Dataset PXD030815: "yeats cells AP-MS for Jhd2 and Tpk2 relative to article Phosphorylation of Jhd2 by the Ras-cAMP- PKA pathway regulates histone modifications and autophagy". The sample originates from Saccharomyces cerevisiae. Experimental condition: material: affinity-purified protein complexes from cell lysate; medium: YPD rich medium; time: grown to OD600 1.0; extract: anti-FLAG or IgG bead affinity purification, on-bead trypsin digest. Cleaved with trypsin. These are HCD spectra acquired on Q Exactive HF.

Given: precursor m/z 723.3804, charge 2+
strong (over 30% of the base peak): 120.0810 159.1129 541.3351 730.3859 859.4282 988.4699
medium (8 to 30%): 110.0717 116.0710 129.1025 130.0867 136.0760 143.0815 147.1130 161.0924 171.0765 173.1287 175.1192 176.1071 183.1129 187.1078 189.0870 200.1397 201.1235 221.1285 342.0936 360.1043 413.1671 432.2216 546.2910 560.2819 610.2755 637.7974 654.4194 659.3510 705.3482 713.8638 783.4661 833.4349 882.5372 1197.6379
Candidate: FTGEEVEIPPVTK
Chance of being right: 99%
Modifications: none
Theoretical neutral mass: 1444.7450 Da
Precursor error: +0.9 ppm
Intensity explained: 29%
Protein: Leucine--tRNA ligase, cytoplasmic (CDC60, P26637)
Measured neutral mass: 1444.746 Da
Termini: one end was not made by the enzyme
Order taken from the database: F1-T2, G3-E5, P9-T12
What each peak is:
* 147.11 = y_1 +K
* 541.34 = y_5
* 654.42 = y_6 +I
* 783.47 = y_7 +E
* 882.54 = y_8 +V
* 1197.64 = y_11 +GEE
* 129.10 = y_1-H2O
* 130.09 = y_1-NH3
* 221.13 = a_2
* 120.08 = immonium F